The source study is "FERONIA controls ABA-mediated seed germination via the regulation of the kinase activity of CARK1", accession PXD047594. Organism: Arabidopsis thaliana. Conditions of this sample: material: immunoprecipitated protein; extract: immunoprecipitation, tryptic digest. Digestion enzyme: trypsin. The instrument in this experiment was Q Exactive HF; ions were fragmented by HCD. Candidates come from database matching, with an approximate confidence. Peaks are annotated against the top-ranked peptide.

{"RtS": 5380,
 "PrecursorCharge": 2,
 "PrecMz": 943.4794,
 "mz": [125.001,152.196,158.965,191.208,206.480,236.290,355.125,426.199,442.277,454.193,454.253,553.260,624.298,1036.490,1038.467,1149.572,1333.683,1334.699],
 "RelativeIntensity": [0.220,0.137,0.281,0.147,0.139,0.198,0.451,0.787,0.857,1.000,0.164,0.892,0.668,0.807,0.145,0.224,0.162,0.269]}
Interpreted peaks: y4+ (442.277), y9+ (1036.490), y10+ +L (1149.572), y12+ +AL (1333.683), b3+ +QEN(-17.03) (355.125), b4+ +V (454.193), b5+ +V (553.260), b6+ +A (624.298), a4+ (426.199)
Candidate sequences:
#1 QEN(-17.03)VVALLGYC(+57.02)VDGPLR | long shot
#2 Q(-17.03)ENVVALLGYC(+57.02)VDGPLR | long shot
Observed mass: 1884.944 Da